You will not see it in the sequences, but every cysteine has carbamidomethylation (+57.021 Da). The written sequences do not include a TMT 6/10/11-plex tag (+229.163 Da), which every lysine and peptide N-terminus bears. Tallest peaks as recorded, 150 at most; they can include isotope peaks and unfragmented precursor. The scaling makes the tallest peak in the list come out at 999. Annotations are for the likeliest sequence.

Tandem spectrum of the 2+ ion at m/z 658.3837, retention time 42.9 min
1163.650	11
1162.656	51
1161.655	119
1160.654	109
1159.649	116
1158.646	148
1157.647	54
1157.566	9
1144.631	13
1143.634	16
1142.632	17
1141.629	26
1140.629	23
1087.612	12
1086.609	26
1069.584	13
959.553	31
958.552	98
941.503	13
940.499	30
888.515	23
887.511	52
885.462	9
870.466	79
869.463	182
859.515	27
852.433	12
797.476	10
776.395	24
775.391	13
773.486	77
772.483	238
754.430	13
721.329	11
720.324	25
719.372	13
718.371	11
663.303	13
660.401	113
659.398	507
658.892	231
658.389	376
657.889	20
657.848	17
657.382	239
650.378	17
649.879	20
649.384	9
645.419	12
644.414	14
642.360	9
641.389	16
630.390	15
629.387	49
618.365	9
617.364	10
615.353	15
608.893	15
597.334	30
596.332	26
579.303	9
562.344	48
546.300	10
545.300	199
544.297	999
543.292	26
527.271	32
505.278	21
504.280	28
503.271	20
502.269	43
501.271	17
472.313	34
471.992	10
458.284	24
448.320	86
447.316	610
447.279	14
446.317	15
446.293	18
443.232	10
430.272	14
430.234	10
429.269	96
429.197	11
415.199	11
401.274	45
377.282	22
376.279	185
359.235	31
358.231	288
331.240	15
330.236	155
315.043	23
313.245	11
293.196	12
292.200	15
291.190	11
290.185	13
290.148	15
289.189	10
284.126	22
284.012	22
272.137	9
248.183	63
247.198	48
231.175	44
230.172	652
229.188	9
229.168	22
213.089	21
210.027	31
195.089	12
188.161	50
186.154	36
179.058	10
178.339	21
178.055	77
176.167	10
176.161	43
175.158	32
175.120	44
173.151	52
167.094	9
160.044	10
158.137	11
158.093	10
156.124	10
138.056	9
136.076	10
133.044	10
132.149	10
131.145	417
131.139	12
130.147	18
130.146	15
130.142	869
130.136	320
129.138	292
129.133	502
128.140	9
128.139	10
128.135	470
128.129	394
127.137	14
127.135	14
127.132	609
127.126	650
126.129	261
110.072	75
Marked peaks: 126.129: reporter, 127.126: reporter, 127.132: reporter, 127.135: reporter, 127.137: reporter, 128.129: reporter, 128.135: reporter, 128.139: reporter, 128.140: reporter, 129.133: reporter, 129.138: reporter, 130.136: reporter, 130.142: reporter, 130.146: reporter, 130.147: reporter, 131.139: reporter, 131.145: reporter, 132.149: reporter iso1, 213.089: int PD, 230.172: intact tag, 231.175: intact tag iso1, 284.126: int PDA, 330.236: a1, 331.240: a1 iso1, 358.231: b1, 359.235: b1 iso1, 376.279: y1, 377.282: y1 iso1, 401.274: a2, 429.269: b2, 430.272: b2 iso1, 447.316: y2, 448.320: y2 iso1, 527.271: b3-NH3, 544.297: b3, 545.300: b3 iso1, 546.300: b3 iso2, 562.344: y3, 641.389: y4-H2O, 649.384: prec-H2O 2+, 649.879: prec-NH3 2+, 650.378: prec-NH3 2+ iso1, 658.389: prec 2+, 658.892: prec 2+ iso1, 754.430: b5, 772.483: y5, 773.486: y5 iso1, 852.433: b6-NH3, 869.463: b6, 870.466: b6 iso1, 887.511: y6, 888.515: y6 iso1, 940.499: b7, 941.503: b7 iso1, 958.552: y7, 959.553: y7 iso1
Candidates: {"QADLPDAK": "98%"}
Modified residues: only the fixed ones | Elemental formula: C52[13C]8H100N12[15N]2O18 | Monoisotopic mass: 1314.7549 Da | Precursor error: -1.6 ppm | Bonds covered: 6 of 7 | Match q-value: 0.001 | From protein: Proline-rich transmembrane protein 3 (PRRT3, Q5FWE3) | Residues: 309-316 | Precursor neutral mass: 1314.753 Da

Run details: Species listed for the study: Homo sapiens and Rattus norvegicus. The digestion used trypsin. Peptides were fragmented with HCD and the spectra were recorded on Orbitrap Fusion Lumos.